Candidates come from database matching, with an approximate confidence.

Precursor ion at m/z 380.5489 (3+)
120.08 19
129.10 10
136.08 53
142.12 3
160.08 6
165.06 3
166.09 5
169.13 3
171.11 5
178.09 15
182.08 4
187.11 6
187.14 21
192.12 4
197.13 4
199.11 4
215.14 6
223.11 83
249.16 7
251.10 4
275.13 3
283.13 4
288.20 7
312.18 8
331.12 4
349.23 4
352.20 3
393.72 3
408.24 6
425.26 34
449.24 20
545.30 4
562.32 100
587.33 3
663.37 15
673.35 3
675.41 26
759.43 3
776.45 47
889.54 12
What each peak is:
immonium Y	136.08
internal-LT-CO	187.14
internal-LT-H2O	197.13
internal-LT	215.14
a_2	223.11
b_2	251.10
internal-HH	275.13
y_2	288.20
internal-TIH	352.20
y_3-NH3	408.24
y_3	425.26
y_4-NH3	545.30
y_4	562.32
y_5	675.41
y_6-NH3	759.43
y_6	776.45
y_7	889.54
Matches: {"SYLTIHHRI": "confident"}
PTMs: none; Monoisotopic mass: 1138.6247 Da; Precursor mass error: +0.1 ppm; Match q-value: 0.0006; Neutral mass: 1138.625 Da

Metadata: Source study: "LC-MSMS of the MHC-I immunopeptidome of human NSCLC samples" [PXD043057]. Sample origin: Homo sapiens. Recorded for this sample: material: lung tumor tissue; clinical group: non-small cell lung carcinoma; extract: MHC class I immunoprecipitation (W6/32), eluted peptides. These are peptides measured without any protease digest. The peptides were measured on orbitrap.